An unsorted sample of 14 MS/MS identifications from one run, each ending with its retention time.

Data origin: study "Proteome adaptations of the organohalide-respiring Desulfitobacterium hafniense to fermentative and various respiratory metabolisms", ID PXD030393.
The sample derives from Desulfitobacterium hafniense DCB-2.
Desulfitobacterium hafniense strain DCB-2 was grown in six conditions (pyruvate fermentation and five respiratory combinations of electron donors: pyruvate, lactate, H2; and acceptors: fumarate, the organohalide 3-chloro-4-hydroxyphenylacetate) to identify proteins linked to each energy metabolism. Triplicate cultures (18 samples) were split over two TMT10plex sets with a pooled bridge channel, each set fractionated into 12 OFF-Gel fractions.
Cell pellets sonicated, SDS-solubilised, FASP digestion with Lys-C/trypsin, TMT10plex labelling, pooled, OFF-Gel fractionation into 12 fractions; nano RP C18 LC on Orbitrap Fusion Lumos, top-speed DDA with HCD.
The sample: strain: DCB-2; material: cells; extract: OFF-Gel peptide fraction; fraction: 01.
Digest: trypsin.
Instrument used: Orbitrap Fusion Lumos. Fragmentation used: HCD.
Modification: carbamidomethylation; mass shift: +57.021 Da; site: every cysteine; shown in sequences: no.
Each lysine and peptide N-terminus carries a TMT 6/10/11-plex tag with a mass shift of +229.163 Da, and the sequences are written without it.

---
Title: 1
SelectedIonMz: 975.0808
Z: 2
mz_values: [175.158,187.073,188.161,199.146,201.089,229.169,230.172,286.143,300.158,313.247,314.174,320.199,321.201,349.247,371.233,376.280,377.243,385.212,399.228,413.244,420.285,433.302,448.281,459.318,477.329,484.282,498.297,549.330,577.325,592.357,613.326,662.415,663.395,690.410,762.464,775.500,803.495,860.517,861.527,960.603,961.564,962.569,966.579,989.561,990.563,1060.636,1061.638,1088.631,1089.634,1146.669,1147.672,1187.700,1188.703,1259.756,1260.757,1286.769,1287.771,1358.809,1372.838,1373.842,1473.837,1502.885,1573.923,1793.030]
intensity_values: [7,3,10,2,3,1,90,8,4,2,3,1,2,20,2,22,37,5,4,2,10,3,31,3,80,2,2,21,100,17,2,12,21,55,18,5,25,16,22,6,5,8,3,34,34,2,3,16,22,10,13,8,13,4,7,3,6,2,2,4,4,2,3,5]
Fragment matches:
376.280 → y1 +K
477.329 → y2 +T
592.357 → y3 +D
663.395 → y4 +A
762.464 → y5 +V
861.527 → y6 +V
960.603 → y7 +V
1146.669 → y9 +GE
1259.756 → y10 +L
1372.838 → y11 +L
377.243 → b1 +F
448.281 → b2 +A
577.325 → b3 +E
690.410 → b4 +L
803.495 → b5 +L
860.517 → b6 +G
989.561 → b7 +E
1088.631 → b8 +V
1187.700 → b9 +V
1286.769 → b10 +V
459.318 → y2-H2O
349.247 → a1
420.285 → a2
549.330 → a3
662.415 → a4
775.500 → a5
961.564 → a7
1060.636 → a8
187.073 → internal-GE
199.146 → internal-VV
201.089 → internal-AE
286.143 → internal-GEV
300.158 → internal-LGE
314.174 → internal-AEL
385.212 → internal-GEVV
399.228 → internal-LGEV
413.244 → internal-ELLG
230.172 → intact tag
990.563 → b7 13C
1147.672 → y9 13C
ID: FAELLGEVVVADTK [0.99]
Eluted at 122.9 min

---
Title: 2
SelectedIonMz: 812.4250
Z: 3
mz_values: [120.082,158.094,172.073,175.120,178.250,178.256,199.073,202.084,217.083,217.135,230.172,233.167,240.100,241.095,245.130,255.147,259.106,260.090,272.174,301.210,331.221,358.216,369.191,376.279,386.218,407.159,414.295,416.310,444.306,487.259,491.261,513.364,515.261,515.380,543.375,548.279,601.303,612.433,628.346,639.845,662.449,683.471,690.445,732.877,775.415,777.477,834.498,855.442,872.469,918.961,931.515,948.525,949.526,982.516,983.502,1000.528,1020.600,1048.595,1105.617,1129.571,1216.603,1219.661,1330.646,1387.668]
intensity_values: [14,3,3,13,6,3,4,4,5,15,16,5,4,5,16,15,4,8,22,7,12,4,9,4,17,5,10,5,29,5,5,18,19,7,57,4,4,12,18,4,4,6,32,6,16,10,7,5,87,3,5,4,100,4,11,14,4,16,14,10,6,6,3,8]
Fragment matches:
175.120 → y1 +R
272.174 → y2 +P
386.218 → y3 +N
515.261 → y4 +E
628.346 → y5 +I
775.415 → y6 +F
872.469 → y7 +P
1000.528 → y8 +Q
1129.571 → y9 +E
1216.603 → y10 +S
1330.646 → y11 +N
1387.668 → y12 +G
331.221 → b1 +T
444.306 → b2 +L
543.375 → b3 +V
690.445 → b4 +F
777.477 → b5 +S
834.498 → b6 +G
949.526 → b7 +D
1048.595 → b8 +V
1105.617 → b9 +G
1219.661 → b10 +N
158.094 → y1-NH3
255.147 → y2-NH3
369.191 → y3-NH3
855.442 → y7-NH3
982.516 → y8-H2O
983.502 → y8-NH3
931.515 → b7-H2O
416.310 → a2
515.380 → a3
662.449 → a4
1020.600 → a8
172.073 → internal-GN
199.073 → internal-SE-H2O
202.084 → internal-NS
217.083 → internal-SE
217.135 → internal-PF-CO
241.095 → internal-GNS-H2O
245.130 → internal-PF
259.106 → internal-GNS
260.090 → internal-SGD
358.216 → internal-PFI
407.159 → internal-FSGD
487.259 → internal-PFIE
601.303 → internal-PFIEN
120.082 → imm F
230.172 → intact tag
ID: TLVFSGDVGNSEQPFIENPR [0.99]
Eluted at 99.3 min

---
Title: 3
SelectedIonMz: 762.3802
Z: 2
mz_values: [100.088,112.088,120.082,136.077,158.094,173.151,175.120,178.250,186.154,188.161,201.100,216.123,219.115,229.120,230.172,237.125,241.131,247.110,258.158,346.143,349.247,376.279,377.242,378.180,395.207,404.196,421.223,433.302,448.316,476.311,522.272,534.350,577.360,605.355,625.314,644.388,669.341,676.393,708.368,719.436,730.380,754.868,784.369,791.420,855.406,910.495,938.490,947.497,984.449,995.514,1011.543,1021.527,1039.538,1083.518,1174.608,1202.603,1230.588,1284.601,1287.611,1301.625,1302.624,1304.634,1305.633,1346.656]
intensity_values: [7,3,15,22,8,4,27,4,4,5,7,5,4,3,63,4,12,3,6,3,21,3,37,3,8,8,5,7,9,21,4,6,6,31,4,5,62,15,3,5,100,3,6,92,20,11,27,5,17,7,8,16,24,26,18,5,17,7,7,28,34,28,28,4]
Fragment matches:
175.120 → y1 +R
377.242 → b1 +F
476.311 → b2 +V
605.355 → b3 +E
676.393 → b4 +A
791.420 → b5 +D
938.490 → b6 +F
1039.538 → b7 +T
1202.603 → b8 +Y
158.094 → y1-NH3
258.158 → y2-CH4SO
421.223 → y3-CH4SO
522.272 → y4-CH4SO
669.341 → y5-CH4SO
784.369 → y6-CH4SO
855.406 → y7-CH4SO
984.449 → y8-CH4SO
1083.518 → y9-CH4SO
1021.527 → b7-H2O
349.247 → a1
448.316 → a2
577.360 → a3
910.495 → a6
1011.543 → a7
1174.608 → a8
730.380 → precursor-CH4SO 2+
112.088 → imm R-NH3
120.082 → imm F
136.077 → imm Y
230.172 → intact tag
ID: FVEADFTYM(ox)R [0.99]
Eluted at 89.2 min

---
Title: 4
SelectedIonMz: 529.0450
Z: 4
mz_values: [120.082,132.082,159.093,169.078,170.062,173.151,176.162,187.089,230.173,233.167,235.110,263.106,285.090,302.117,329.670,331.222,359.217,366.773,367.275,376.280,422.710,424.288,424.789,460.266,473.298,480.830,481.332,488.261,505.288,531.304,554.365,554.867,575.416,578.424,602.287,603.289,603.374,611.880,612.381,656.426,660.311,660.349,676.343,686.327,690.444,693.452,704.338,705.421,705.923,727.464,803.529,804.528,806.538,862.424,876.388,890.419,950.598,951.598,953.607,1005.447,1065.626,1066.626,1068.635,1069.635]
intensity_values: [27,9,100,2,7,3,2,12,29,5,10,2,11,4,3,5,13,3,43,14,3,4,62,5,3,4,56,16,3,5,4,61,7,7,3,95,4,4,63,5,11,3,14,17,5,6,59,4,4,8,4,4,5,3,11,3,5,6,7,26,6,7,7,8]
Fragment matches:
376.280 → y1 +K
367.275 → y2 2+ +K
424.789 → y3 2+ +D
481.332 → y4 2+ +I
554.867 → y5 2+ +F
612.381 → y6 2+ +D
705.421 → y7 2+ +W
359.217 → b1 +E
488.261 → b2 +E
603.289 → b3 +D
704.338 → b4 +T
890.419 → b5 +W
1005.447 → b6 +D
603.374 → y6-H2O 2+
686.327 → b4-H2O
331.222 → a1
460.266 → a2
676.343 → a4
862.424 → a5
235.110 → internal-DF-CO
263.106 → internal-DF
302.117 → internal-WD
473.298 → internal-DK
120.082 → imm F
159.093 → imm W
230.173 → intact tag
705.923 → y7 2+ 13C
ID: EEDTWDFIDKK [0.99]
Eluted at 92.9 min

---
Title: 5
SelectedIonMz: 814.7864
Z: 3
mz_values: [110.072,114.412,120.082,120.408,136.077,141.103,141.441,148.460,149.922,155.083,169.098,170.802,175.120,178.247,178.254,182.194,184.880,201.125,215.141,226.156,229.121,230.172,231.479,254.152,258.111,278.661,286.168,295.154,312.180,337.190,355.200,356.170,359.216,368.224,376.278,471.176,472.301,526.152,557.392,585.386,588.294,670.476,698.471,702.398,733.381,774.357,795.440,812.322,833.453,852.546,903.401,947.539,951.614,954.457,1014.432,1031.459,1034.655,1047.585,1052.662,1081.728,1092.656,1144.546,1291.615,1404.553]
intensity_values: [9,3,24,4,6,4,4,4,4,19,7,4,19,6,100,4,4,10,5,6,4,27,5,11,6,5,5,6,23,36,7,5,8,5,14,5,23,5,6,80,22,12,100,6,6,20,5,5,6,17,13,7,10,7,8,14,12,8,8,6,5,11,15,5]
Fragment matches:
175.120 → y1 +R
312.180 → y2 +H
588.294 → y4 +FE
774.357 → y6 +AD
903.401 → y7 +E
1031.459 → y8 +Q
1144.546 → y9 +L
1291.615 → y10 +F
359.216 → b1 +E
472.301 → b2 +L
585.386 → b3 +L
698.471 → b4 +I
852.546 → b6 +PG
951.614 → b7 +V
1052.662 → b8 +T
295.154 → y2-NH3
1014.432 → y8-NH3
1034.655 → b8-H2O
557.392 → a3
670.476 → a4
155.083 → internal-PG
201.125 → internal-VT
254.152 → internal-PGV
258.111 → internal-QE
355.200 → internal-PGVT
110.072 → imm H
120.082 → imm F
230.172 → intact tag
ID: ELLIPGVTVFLQEADFEHR [0.99]
Eluted at 123.9 min

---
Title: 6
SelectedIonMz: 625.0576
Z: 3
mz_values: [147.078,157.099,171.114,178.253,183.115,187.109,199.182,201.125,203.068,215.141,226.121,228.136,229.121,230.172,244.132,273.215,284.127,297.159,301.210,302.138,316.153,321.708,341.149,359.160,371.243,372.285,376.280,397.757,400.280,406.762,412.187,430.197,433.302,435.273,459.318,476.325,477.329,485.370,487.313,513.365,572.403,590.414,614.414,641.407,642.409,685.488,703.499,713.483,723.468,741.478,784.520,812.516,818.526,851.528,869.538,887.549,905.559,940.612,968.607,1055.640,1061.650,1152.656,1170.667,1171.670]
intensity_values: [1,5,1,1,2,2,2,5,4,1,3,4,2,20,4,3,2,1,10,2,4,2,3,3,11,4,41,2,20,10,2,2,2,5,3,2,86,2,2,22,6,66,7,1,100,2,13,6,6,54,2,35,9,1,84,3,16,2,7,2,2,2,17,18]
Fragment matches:
376.280 → y1 +K
477.329 → y2 +T
590.414 → y3 +L
703.499 → y4 +I
818.526 → y5 +D
905.559 → y6 +S
1061.650 → y8 +GV
301.210 → b1 +A
400.280 → b2 +V
513.365 → b3 +L
642.409 → b4 +E
741.478 → b5 +V
812.516 → b6 +A
869.538 → b7 +G
968.607 → b8 +V
1055.640 → b9 +S
1170.667 → b10 +D
459.318 → y2-H2O
572.403 → y3-H2O
685.488 → y4-H2O
887.549 → y6-H2O
723.468 → b5-H2O
851.528 → b7-H2O
1152.656 → b10-H2O
273.215 → a1
372.285 → a2
485.370 → a3
614.414 → a4
713.483 → a5
784.520 → a6
940.612 → a8
157.099 → internal-GV
171.114 → internal-VA
187.109 → internal-VS
201.125 → internal-EV-CO
203.068 → internal-SD
215.141 → internal-LT
226.121 → internal-GVS-H2O
228.136 → internal-VAG
229.121 → internal-EV
244.132 → internal-GVS
284.127 → internal-VSD-H2O
302.138 → internal-VSD
316.153 → internal-SDI
359.160 → internal-GVSD
230.172 → intact tag
1171.670 → b10 13C
ID: AVLEVAGVSDILTK [0.99]
Eluted at 113.3 min

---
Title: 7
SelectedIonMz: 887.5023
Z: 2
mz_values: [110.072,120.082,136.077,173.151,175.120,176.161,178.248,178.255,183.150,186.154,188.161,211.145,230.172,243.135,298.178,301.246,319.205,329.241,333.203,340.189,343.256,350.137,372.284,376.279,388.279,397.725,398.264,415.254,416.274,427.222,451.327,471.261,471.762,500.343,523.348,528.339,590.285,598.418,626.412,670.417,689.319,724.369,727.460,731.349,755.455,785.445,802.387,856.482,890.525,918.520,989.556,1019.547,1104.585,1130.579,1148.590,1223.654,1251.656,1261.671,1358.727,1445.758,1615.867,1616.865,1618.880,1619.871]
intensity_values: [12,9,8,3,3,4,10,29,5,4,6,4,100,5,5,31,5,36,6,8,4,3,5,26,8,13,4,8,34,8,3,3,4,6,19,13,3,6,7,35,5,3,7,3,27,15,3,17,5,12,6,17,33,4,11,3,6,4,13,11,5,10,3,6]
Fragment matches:
376.279 → y1 +K
523.348 → y2 +F
670.417 → y3 +F
785.445 → y4 +D
856.482 → y5 +A
1019.547 → y6 +Y
1148.590 → y7 +E
1261.671 → y8 +L
1358.727 → y9 +P
1445.758 → y10 +S
329.241 → b1 +V
416.274 → b2 +S
626.412 → b4 +PL
755.455 → b5 +E
918.520 → b6 +Y
989.556 → b7 +A
1104.585 → b8 +D
1251.656 → b9 +F
1130.579 → y7-H2O
398.264 → b2-H2O
301.246 → a1
388.279 → a2
598.418 → a4
727.460 → a5
890.525 → a6
1223.654 → a9
183.150 → internal-PL-CO
211.145 → internal-PL
243.135 → internal-LE
298.178 → internal-SPL
340.189 → internal-PLE
350.137 → internal-YAD
427.222 → internal-SPLE
689.319 → internal-PLEYAD
120.082 → imm F
136.077 → imm Y
230.172 → intact tag
ID: VSPLEYADFFK [0.99]
Eluted at 117.3 min

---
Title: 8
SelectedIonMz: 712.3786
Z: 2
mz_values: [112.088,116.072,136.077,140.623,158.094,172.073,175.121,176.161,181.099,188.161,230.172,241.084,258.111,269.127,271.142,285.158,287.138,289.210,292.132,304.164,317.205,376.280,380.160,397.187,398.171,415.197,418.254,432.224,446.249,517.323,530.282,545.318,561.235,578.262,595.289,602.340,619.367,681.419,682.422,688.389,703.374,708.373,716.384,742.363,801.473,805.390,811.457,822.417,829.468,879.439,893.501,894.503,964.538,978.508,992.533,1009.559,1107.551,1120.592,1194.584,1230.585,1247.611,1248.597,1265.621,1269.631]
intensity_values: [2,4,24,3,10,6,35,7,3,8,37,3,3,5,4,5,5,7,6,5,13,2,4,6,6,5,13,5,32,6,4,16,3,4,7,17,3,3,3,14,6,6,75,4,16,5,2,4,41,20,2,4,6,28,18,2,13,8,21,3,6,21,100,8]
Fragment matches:
175.121 → y1 +R
304.164 → y2 +E
432.224 → y3 +Q
595.289 → y4 +Y
708.373 → y5 +L
822.417 → y6 +N
879.439 → y7 +G
978.508 → y8 +V
1107.551 → y9 +E
317.205 → b1 +S
446.249 → b2 +E
545.318 → b3 +V
602.340 → b4 +G
716.384 → b5 +N
829.468 → b6 +L
992.533 → b7 +Y
1120.592 → b8 +Q
158.094 → y1-NH3
287.138 → y2-NH3
415.197 → y3-NH3
578.262 → y4-NH3
805.390 → y6-NH3
811.457 → b6-H2O
289.210 → a1
418.254 → a2
517.323 → a3
688.389 → a5
801.473 → a6
964.538 → a7
703.374 → precursor-H2O 2+
172.073 → internal-GN
258.111 → internal-QE
271.142 → internal-VGN
285.158 → internal-GNL
292.132 → internal-YQ
112.088 → imm R-NH3
136.077 → imm Y
230.172 → intact tag
ID: SEVGNLYQER [0.99]
Apparently also in the isolation window: EGNPDFSAK, charge 2, m/z 711.89; its peaks: y1 376.280, b3 530.282, y4 681.419, b5 742.363, y6 893.501
Eluted at 66.0 min

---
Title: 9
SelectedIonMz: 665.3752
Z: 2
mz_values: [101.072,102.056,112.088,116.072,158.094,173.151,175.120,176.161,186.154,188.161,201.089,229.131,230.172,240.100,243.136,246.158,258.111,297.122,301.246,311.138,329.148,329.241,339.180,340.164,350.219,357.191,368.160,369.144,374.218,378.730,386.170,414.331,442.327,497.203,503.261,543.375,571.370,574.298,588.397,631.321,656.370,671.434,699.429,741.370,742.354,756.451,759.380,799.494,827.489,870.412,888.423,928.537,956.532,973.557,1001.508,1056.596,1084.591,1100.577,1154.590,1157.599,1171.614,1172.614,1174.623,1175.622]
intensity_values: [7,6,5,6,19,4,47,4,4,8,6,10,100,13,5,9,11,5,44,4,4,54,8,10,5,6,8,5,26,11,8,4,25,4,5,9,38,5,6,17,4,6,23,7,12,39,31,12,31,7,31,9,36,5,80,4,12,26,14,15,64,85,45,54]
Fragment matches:
175.120 → y1 +R
246.158 → y2 +A
374.218 → y3 +Q
503.261 → y4 +E
574.298 → y5 +A
631.321 → y6 +G
759.380 → y7 +Q
888.423 → y8 +E
1001.508 → y9 +L
329.241 → b1 +V
442.327 → b2 +L
571.370 → b3 +E
699.429 → b4 +Q
756.451 → b5 +G
827.489 → b6 +A
956.532 → b7 +E
1084.591 → b8 +Q
158.094 → y1-NH3
229.131 → y2-NH3
357.191 → y3-NH3
741.370 → y7-H2O
742.354 → y7-NH3
870.412 → y8-H2O
301.246 → a1
414.331 → a2
543.375 → a3
671.434 → a4
799.494 → a6
928.537 → a7
1056.596 → a8
656.370 → precursor-H2O 2+
201.089 → internal-AE
240.100 → internal-EQ-H2O
243.136 → internal-LE
258.111 → internal-EQ
311.138 → internal-AEQ-H2O
329.148 → internal-AEQ
386.170 → internal-EQGA
101.072 → imm Q
102.056 → imm E
112.088 → imm R-NH3
230.172 → intact tag
ID: VLEQGAEQAR [0.99]
Eluted at 60.1 min

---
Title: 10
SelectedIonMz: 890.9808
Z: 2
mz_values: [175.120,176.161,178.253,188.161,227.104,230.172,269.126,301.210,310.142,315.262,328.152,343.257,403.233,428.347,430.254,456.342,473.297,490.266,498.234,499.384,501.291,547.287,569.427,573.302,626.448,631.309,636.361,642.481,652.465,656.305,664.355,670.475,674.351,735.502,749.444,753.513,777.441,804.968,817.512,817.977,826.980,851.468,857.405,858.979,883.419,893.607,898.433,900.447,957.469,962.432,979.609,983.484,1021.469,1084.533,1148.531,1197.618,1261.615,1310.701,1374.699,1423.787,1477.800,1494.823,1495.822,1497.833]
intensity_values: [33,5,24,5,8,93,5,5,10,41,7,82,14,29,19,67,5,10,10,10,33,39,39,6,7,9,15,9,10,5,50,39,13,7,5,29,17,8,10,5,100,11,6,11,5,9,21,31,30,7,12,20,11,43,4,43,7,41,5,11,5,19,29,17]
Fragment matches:
175.120 → y1 +R
403.233 → y3 +VE
490.266 → y4 +S
343.257 → b1 +L
456.342 → b2 +I
569.427 → b3 +L
670.475 → b4 +T
817.512 → b5 +M(ox)
1477.800 → b11
573.302 → y5-CH4SO
674.351 → y6-CH4SO
900.447 → y8-CH4SO
1148.531 → y10-CH4SO
1261.615 → y11-CH4SO
1374.699 → y12-CH4SO
652.465 → b4-H2O
753.513 → b5-CH4SO
979.609 → b7-CH4SO
315.262 → a1
428.347 → a2
642.481 → a4
858.979 → precursor-CH4SO 2+
310.142 → internal-PET-H2O
328.152 → internal-PET
230.172 → intact tag
ID: LILTM(ox)PETM(ox)SVER [0.99]
Eluted at 86.1 min

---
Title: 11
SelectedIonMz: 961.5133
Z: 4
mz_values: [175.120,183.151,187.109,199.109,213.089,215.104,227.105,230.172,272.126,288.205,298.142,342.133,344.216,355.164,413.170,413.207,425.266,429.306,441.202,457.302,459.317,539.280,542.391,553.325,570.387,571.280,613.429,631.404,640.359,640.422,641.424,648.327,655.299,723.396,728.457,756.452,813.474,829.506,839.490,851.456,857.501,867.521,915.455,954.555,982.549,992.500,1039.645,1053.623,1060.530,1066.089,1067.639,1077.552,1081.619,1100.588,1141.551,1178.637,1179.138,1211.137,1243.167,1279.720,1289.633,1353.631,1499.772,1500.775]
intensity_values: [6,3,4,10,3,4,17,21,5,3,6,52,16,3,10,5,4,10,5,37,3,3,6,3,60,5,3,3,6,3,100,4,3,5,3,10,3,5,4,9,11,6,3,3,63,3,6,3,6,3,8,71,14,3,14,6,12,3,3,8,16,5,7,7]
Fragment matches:
175.120 → y1 +R
288.205 → y2 +I
425.266 → y3 +H
553.325 → y4 +Q
640.359 → y5 +S
915.455 → y7 +QM(ox)
1141.551 → y9 +PE
571.280 → y9 2+
1353.631 → y11 +PD
344.216 → b1 +N
457.302 → b2 +L
570.387 → b3 +I
641.424 → b4 +A
867.521 → b6 +PE
982.549 → b7 +D
1081.619 → b8 +V
723.396 → y6-CH4SO
851.456 → y7-CH4SO
1077.552 → y9-CH4SO
539.280 → y9-CH4SO 2+
1289.633 → y11-CH4SO
1499.772 → y13-CH4SO
429.306 → a2
542.391 → a3
613.429 → a4
954.555 → a7
1053.623 → a8
187.109 → internal-DV-CO
199.109 → internal-TP
213.089 → internal-PD
215.104 → internal-DV
227.105 → internal-PE
272.126 → internal-VDG
298.142 → internal-APE
342.133 → internal-PED
355.164 → internal-PEQ
413.170 → internal-APED
441.202 → internal-PEDV
459.317 → internal-TK
631.404 → internal-ATKT
655.299 → internal-PEDVVD
756.452 → internal-PEATK
857.501 → internal-PEATKT
230.172 → intact tag
1500.775 → y13-CH4SO 13C
ID: NLIAPEDVVDGAPEATKTPIPDPEQM(ox)SQHIR [0.99]
Eluted at 91.4 min

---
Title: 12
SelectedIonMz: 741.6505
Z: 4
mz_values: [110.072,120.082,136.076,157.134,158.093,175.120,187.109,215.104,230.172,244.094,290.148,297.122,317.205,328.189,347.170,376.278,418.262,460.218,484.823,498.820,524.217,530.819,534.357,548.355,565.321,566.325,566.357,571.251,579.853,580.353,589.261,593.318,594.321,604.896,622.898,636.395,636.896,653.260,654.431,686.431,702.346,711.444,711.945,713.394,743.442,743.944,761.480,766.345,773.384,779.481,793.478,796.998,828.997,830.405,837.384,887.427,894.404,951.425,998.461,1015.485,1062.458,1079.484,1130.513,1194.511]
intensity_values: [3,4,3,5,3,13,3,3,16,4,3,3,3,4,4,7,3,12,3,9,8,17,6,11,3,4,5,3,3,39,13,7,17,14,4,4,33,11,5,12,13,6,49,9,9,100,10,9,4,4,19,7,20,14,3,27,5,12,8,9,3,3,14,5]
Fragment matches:
175.120 → y1 +R
290.148 → y2 +D
524.217 → y4 +SM(ox)
653.260 → y5 +E
766.345 → y6 +I
837.384 → y7 +A
894.404 → y8 +G
951.425 → y9 +G
1079.484 → y10 +Q
1194.511 → y11 +D
418.262 → b3 2+ +TM(ox)K
530.819 → b6 2+ +PGA
580.353 → b7 2+ +V
636.896 → b8 2+ +L
686.431 → b9 2+ +V
743.944 → b10 2+ +D
793.478 → b11 2+ +V
828.997 → b12 2+ +A
158.093 → y1-NH3
460.218 → y4-CH4SO
589.261 → y5-CH4SO
702.346 → y6-CH4SO
773.384 → y7-CH4SO
830.405 → y8-CH4SO
887.427 → y9-CH4SO
1015.485 → y10-CH4SO
1062.458 → y10-NH3
1130.513 → y11-CH4SO
187.109 → internal-VD-CO
215.104 → internal-VD
244.094 → internal-DQ
328.189 → internal-LVD
230.172 → intact tag
ID: TM(ox)KPGAVLVDVAIDQGGAIESM(ox)DR [0.99]
Eluted at 97.4 min

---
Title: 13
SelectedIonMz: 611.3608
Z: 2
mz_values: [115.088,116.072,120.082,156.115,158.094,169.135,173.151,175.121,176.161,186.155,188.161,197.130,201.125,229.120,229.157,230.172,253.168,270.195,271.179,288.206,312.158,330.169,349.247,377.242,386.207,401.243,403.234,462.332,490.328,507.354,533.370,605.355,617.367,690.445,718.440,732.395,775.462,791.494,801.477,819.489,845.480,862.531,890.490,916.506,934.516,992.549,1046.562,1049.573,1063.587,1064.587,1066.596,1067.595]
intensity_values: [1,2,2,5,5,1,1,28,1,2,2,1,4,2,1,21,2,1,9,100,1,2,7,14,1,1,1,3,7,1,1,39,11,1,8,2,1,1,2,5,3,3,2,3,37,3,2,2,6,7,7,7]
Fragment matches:
175.121 → y1 +R
288.206 → y2 +I
403.234 → y3 +D
617.367 → y5 +LT
732.395 → y6 +D
845.480 → y7 +L
377.242 → b1 +F
490.328 → b2 +L
605.355 → b3 +D
718.440 → b4 +L
819.489 → b5 +T
934.516 → b6 +D
158.094 → y1-NH3
270.195 → y2-H2O
271.179 → y2-NH3
386.207 → y3-NH3
801.477 → b5-H2O
916.506 → b6-H2O
349.247 → a1
462.332 → a2
690.445 → a4
791.494 → a5
201.125 → internal-LD-CO
229.120 → internal-LD
312.158 → internal-DLT-H2O
330.169 → internal-DLT
120.082 → imm F
230.172 → intact tag
ID: FLDLTDIR [0.99]
Eluted at 105.6 min

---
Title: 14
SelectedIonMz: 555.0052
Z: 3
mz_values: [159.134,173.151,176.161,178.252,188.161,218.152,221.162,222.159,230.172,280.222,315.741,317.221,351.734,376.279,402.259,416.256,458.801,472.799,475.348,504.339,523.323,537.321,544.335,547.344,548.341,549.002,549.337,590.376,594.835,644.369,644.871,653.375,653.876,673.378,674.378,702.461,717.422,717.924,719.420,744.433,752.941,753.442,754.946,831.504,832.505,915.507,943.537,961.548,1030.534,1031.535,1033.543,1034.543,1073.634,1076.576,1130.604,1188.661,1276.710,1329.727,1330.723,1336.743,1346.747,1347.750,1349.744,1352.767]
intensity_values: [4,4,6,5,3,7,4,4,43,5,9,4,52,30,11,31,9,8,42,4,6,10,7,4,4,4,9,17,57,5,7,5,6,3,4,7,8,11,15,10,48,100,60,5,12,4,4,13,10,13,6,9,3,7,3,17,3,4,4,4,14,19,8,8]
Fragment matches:
376.279 → y1 +K
475.348 → y2 +V
590.376 → y3 +D
719.420 → y4 +E
832.505 → y5 +L
961.548 → y6 +E
1076.576 → y7 +D
702.461 → b2 +KD
351.734 → b2 2+
831.504 → b3 +E
416.256 → b3 2+
472.799 → b4 2+ +L
1073.634 → b5 +E
537.321 → b5 2+
1188.661 → b6 +D
594.835 → b6 2+
644.369 → b7 2+ +V
943.537 → y6-H2O
549.002 → precursor-H2O 3+
230.172 → intact tag
644.871 → b7 2+ 13C
ID: KDELEDVK [0.99]
Eluted at 70.5 min